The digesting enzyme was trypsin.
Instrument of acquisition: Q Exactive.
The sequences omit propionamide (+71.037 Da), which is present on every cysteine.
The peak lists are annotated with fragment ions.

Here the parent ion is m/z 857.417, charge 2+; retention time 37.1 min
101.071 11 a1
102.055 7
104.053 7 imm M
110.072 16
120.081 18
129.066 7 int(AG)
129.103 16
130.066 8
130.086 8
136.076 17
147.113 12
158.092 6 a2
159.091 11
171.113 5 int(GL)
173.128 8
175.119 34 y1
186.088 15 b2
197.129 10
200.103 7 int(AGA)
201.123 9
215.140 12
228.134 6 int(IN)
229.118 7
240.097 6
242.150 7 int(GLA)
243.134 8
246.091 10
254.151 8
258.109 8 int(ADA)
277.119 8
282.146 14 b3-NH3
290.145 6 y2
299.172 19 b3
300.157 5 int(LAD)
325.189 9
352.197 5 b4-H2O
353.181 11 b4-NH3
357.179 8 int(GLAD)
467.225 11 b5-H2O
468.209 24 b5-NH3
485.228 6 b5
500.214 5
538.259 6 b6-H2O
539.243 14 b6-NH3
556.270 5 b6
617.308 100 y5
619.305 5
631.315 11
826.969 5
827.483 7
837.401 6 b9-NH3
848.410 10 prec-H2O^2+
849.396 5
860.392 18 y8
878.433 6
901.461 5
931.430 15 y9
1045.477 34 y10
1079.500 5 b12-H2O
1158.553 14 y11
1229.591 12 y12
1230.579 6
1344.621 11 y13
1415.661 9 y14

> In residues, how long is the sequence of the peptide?
Residue count: 17.

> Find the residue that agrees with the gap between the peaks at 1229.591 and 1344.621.
The peaks are 115.030 apart, matching aspartate (D) with residue mass 115.027.

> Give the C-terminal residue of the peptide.
Arginine (R).

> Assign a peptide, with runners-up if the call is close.
QGLADAINAGADPMVDR - 99%

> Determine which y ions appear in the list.
y1, y2, y5, y8, y9, y10, y11, y12, y13 and y14.

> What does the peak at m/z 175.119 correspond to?
What appears at m/z 175.119 is y1, namely the last residue (R), charge 1+.

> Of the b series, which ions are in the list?
b2, b3, b5 and b6.

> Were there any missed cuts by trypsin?
It has none.